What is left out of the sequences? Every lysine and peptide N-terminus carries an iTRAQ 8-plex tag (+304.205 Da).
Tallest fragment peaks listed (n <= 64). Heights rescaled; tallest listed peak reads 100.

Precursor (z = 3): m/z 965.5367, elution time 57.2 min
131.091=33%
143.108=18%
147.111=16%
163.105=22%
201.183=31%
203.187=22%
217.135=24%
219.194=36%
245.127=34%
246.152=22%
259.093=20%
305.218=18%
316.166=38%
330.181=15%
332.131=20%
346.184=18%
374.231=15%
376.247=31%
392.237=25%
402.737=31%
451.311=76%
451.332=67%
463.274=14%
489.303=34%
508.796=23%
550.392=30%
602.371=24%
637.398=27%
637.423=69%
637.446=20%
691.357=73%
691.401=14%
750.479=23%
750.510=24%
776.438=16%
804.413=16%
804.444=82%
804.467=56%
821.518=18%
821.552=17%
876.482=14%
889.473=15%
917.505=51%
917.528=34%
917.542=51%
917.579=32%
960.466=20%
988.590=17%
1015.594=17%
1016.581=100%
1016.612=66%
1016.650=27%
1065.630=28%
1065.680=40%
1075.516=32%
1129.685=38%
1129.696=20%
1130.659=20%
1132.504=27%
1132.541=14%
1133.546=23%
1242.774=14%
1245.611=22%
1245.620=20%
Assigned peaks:
m/z 316.166: PFA internal
m/z 376.247: b1
m/z 451.311: y1
m/z 463.274: b2
m/z 550.392: y2
m/z 637.423: y3
m/z 691.357: b4
m/z 750.510: y4
m/z 804.444: b5
m/z 821.552: y5
m/z 917.542: b6
m/z 1016.612: b7
m/z 1065.680: y7
m/z 1129.685: b8
m/z 1242.774: b9
Proposed peptide: ASNNLLVILEETGGNPFAISVK (99%)
Modifications: only the fixed ones
Precursor mass error: -17.0 ppm
Explained intensity: 34%
Cleavages seen: 14 of 21
Species: Arachis hypogaea
Precursor neutral mass: 2893.588 Da
Residues whose order the peaks leave open: E10-N15, P16-F17

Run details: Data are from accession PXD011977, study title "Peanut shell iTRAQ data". Species of origin: Arachis hypogaea. Experimental condition: run type: fraction series; material: shell; extract: high-pH reversed-phase peptide fraction; itraq channels: mixed treatment conditions. The enzyme used for digestion was trypsin. Mass spectrometer: TripleTOF 5600.